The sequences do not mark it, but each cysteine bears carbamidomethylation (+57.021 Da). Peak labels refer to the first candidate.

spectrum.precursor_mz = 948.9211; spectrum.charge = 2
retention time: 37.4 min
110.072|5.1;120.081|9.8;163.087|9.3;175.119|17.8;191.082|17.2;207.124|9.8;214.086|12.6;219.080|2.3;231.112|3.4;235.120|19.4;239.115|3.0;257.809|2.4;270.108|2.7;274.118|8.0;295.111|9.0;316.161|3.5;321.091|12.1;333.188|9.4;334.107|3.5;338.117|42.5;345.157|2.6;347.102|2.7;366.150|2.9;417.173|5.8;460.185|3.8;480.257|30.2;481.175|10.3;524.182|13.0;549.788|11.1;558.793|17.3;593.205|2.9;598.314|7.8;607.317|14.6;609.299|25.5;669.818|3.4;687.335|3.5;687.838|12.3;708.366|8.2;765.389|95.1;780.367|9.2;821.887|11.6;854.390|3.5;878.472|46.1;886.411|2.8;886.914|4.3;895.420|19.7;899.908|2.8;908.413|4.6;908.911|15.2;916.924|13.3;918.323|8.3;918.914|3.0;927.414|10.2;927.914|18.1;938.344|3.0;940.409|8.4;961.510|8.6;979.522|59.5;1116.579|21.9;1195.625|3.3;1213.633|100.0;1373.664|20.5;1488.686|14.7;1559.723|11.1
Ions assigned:
110.072 → immonium H
120.081 → immonium F
163.087 → a1
175.119 → y1
191.082 → b1
207.124 → PH-CO internal
219.080 → M(+15.99)A internal
235.120 → PH internal
239.115 → HT internal
274.118 → b2-CH4SO
316.161 → y3-NH3
333.188 → y3
334.107 → M(+15.99)AD internal
338.117 → b2
345.157 → b3-CH4SO
347.102 → ADC internal
460.185 → b4-CH4SO
480.257 → y4
524.182 → b4
549.788 → y10-H2O^2
558.793 → y10^2
598.314 → y11-H2O^2
607.317 → y11^2
609.299 → y5
687.335 → y12^2
708.366 → y6
765.389 → y7
780.367 → y14^2
878.472 → y8
916.924 → p-CH4SO^2
918.323 → b7
940.409 → p-NH3^2
961.510 → y9-H2O
979.522 → y9
1116.579 → y10
1195.625 → y11-H2O
1213.633 → y11
1373.664 → y12
1488.686 → y13
1559.723 → y14
Possible sequences:
  (+43.01)-FM(+15.99)ADCPHTIGVEFGTR (85%)
  none of these (15%)
Modifications: carbamylation on the N-terminus and oxidation on M2
Monoisotopic mass: 1895.8295 Da
Error: -1.0 ppm
Share of listed intensity explained: 80%
Protein match: Ras-related protein Rab-14 (Rab14, Q91V41)

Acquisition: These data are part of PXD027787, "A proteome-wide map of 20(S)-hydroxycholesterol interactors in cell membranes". Sample species: Mus musculus. Sample details: strain: NIH3T3; material: cell lysate; extract: biotinylated 20(S)-hydroxycholesterol probe pulldown. Peptides were produced with trypsin as the protease. Dissociation method: HCD.